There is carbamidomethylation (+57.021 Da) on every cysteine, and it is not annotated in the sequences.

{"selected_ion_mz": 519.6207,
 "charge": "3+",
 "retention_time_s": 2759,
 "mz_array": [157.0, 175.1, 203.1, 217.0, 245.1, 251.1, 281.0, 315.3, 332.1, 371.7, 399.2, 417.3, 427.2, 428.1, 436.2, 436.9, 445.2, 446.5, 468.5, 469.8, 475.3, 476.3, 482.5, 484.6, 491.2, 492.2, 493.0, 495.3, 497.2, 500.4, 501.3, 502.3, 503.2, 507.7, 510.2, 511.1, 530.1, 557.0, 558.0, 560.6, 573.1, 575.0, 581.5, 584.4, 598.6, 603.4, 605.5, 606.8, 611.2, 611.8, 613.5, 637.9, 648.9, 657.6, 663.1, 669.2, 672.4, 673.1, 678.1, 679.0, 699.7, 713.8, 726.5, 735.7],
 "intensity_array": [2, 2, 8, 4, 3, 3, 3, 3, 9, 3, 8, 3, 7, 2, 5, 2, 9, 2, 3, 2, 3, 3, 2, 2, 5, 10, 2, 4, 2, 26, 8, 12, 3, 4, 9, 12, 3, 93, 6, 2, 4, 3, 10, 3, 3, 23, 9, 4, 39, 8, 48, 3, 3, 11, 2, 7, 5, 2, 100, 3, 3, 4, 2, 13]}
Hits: {"SDEILQELVNLKR": 0.99}
Modifications: none | Chemical formula: C67H117N19O23 | Explained intensity: 52% | From protein: Flagellar basal-body rod protein FlgG (flgG, P23446) | Residues: 252-264 | Protein's organism: Bacillus subtilis | Peptide ends: one end was not made by the enzyme | Order not fixed by the main ion series: Q6-R13
Fragment matches: b2 = 203.1; b3 = 332.1; y3-NH3 or b7-H2O++ = 399.2; b4 = 445.2; y8++ = 500.4; y9++ = 557.0; y10++ = 613.5; y11++ = 678.1; y12++ = 735.7

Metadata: Sample organism: Bacillus subtilis subsp. subtilis str. 168. Peptides were generated by digestion with trypsin. The experiment used CID for fragmentation. MS2 resolution: low (0.5 m/z tolerance).